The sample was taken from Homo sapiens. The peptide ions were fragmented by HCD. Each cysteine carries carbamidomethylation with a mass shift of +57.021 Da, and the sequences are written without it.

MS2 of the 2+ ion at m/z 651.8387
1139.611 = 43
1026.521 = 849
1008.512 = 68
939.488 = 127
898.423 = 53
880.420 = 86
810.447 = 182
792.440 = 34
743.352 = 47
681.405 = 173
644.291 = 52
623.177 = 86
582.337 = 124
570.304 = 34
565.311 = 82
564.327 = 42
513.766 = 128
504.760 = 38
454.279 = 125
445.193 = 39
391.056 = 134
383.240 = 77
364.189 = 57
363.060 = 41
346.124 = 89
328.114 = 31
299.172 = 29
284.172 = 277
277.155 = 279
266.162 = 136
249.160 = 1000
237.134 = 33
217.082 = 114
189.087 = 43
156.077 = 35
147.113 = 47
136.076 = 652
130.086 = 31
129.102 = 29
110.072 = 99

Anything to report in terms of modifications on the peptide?
No modifications to list.

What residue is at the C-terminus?
That is lysine (K).

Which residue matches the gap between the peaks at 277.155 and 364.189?
Delta = 87.034; match: serine (S) (residue mass 87.032).

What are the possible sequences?
1) YLSEEVQAVHK (99%)

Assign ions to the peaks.
imm. H 110.072, y1-18 129.102, y1-17 130.086, imm. Y 136.076, y1 147.113, internal SE-28 189.087, internal SE 217.082, internal VH 237.134, a2 249.160, y2-18 266.162, b2 277.155, y2 284.172, internal VQA 299.172, internal SEE-18 328.114, internal SEE 346.124, b3 364.189, y3 383.240, internal SEEV 445.193, y4 454.279, y9-18^2 504.760, y9^2 513.766, y5-17 565.311, y10^2 570.304, y5 582.337, y6 681.405, y7-18 792.440, y7 810.447, y8 939.488, y9-18 1008.512, y9 1026.521, y10 1139.611

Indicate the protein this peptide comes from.
Ubiquitin carboxyl-terminal hydrolase 39 (USP39, Q53GS9), residues 483 to 493.

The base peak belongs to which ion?
m/z 249.160 represents a2, namely the first 2 residues (YL), charge 1+, minus CO.

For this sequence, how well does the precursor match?
By calculation the m/z is 651.8381, which means an error of +1.0 ppm.